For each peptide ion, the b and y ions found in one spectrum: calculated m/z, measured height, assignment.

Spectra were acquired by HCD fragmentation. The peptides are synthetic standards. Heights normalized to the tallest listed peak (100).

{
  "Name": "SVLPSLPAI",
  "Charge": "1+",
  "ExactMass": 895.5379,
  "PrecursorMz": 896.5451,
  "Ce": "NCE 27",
  "peak_mz": [187.108, 300.192, 397.245, 413.276, 484.277, 597.361, 694.413, 710.445, 765.451],
  "h": [6, 87, 5, 14, 20, 100, 1, 12, 2],
  "assignment": ["b2", "y3", "b4", "y4", "b5", "y6", "b7", "y7", "b8"]
}

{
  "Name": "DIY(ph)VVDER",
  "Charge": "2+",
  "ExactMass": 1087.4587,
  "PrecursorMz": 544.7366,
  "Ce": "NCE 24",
  "peak_mz": [175.119, 229.118, 304.162, 419.188, 472.148, 487.223, 518.257, 571.216, 617.325, 670.285, 785.312, 860.355],
  "h": [6, 28, 26, 20, 32, 8, 23, 15, 30, 4, 3, 100],
  "assignment": ["y1", "b2", "y2", "y3", "b3", "y7++", "y4", "b4", "y5", "b5", "b6", "y6"]
}

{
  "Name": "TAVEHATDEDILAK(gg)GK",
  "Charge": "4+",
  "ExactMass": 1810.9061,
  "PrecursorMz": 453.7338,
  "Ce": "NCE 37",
  "peak_mz": [147.113, 173.092, 204.134, 272.160, 315.700, 401.203, 413.190, 446.272, 517.309, 535.225, 538.262, 609.299, 630.393, 710.347, 825.374, 954.416, 1069.443, 1182.527],
  "h": [9, 32, 30, 1, 2, 2, 4, 61, 100, 4, 18, 20, 34, 7, 14, 8, 48, 2],
  "assignment": ["y1", "b2", "y2", "b3", "y5++", "b4", "b8++", "y3", "y4", "b10++", "b5", "b6", "y5", "b7", "b8", "b9", "b10", "b11"]
}